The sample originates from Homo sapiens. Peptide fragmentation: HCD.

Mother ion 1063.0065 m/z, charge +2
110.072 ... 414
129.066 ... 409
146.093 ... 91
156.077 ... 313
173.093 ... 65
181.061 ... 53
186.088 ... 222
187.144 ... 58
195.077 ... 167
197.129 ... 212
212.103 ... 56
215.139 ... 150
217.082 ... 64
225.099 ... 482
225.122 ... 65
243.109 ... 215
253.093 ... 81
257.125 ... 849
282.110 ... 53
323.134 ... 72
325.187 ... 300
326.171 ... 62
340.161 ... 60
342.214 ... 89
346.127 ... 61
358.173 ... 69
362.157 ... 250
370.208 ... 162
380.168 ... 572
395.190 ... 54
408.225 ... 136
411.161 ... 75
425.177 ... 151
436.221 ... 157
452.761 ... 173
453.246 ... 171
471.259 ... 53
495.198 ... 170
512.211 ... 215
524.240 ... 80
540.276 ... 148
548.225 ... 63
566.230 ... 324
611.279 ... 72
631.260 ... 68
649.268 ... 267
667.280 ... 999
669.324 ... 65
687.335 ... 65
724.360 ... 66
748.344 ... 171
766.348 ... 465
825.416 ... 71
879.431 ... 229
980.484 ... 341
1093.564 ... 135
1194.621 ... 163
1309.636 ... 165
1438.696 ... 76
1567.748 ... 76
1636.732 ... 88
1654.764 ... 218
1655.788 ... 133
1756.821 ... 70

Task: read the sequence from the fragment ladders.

The precursor ion (m/z 1063.0065, charge 2+) has a neutral mass of 2123.998 Da.

From the C-terminus, the y series, with water plus one proton (19.018) as its origin:
y1 156.077: +137.059 = H
y2 243.109: +87.032 = S
y3 380.168: +137.059 = H
y4 495.198: +115.030 = D
y5 566.230: +71.032 = A
y6 667.280: +101.050 = T
y7 766.348: +99.068 = V
y8 879.431: +113.083 = L/I
y9 980.484: +101.053 = T
y10 1093.564: +113.080 = L/I
y11 1194.621: +101.057 = T
y12 1309.636: +115.015 = D
y13 1438.696: +129.060 = E
y14 1567.748: +129.052 = E
y15 1654.764: +87.016 = S
Step from the final y ion to the whole peptide (MH+): 470.24 = a stretch that the mass alone does not identify

b series read N-terminus first; origin at a proton (1.007):
b? 129.066: +128.059 = possibly Q, or A + G
b? 257.125: +128.059 = Q
b? 370.208: +113.083 = L/I
b? 471.259: +101.051 = T
b? 687.335: +216.076 = possibly D + T, or E + S

Result: [128.059]QLTSEEDTLTLVTADHSH, incomplete where a mass is shown. L is written for L/I.

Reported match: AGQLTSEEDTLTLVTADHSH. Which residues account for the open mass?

128.059 = AG (calculated 128.059)
Peptide mass: 2123.997 Da (calculated).

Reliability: 99%
Ion assignments:
110.072 imm(H)
129.066 b2
156.077 y1
173.093 int TA
186.088 int GQ
187.144 int LT-CO
197.129 int LT-H2O
215.139 int LT
217.082 int SE
225.099 y2-H2O
243.109 y2
253.093 int DH
257.125 b3
342.214 a4
346.127 int SEE
362.157 y3-H2O
370.208 b4
380.168 y3
411.161 int ADHS
425.177 int TADH
453.246 b5-H2O
471.259 b5
495.198 y4
540.276 b6-H2O
548.225 y5-H2O
566.230 y5
649.268 y6-H2O
667.280 y6
669.324 b7-H2O
687.335 b7
748.344 y7-H2O
766.348 y7
879.431 y8
980.484 y9
1093.564 y10
1194.621 y11
1309.636 y12
1438.696 y13
1567.748 y14
1636.732 y15-H2O
1654.764 y15